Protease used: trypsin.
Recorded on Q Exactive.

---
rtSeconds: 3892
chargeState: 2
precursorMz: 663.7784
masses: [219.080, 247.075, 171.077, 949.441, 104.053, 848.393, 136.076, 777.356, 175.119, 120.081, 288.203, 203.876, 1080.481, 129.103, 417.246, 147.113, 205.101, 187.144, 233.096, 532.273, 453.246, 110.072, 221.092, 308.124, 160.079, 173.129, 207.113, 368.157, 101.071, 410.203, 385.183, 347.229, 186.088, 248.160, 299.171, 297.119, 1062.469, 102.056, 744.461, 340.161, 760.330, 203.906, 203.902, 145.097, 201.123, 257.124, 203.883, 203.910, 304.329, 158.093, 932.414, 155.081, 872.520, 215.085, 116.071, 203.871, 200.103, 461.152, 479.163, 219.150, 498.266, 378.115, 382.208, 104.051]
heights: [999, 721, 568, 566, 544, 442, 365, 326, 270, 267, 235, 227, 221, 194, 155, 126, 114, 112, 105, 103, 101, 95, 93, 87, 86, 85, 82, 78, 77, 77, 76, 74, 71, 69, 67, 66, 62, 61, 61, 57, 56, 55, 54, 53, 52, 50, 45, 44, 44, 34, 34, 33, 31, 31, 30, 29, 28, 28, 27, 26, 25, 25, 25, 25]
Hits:
1. DMMTANMDELR [0.99]
Modified residues: none; Theoretical neutral mass: 1325.5414 Da; Share of listed intensity explained: 58%; Bonds covered: 8 of 10; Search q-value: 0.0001; Measured neutral mass: 1325.542 Da; Residues whose order the peaks leave open: D1-M2, N6-M7
Fragment ions: imm. E = 102.056, imm. M = 104.053, y1-NH3 = 158.093, y1 = 175.119, internal AN = 186.088, internal MT-CO = 205.101, internal MT-H2O = 215.085, a2 = 219.080, internal MT = 233.096, b2 = 247.075, y2 = 288.203, b3 = 378.115, y3 = 417.246, b4-H2O = 461.152, b4 = 479.163, y4 = 532.273, y6-NH3 = 760.330, y6 = 777.356, y7 = 848.393, y8-NH3 = 932.414, y8 = 949.441, y9-H2O = 1062.469, y9 = 1080.481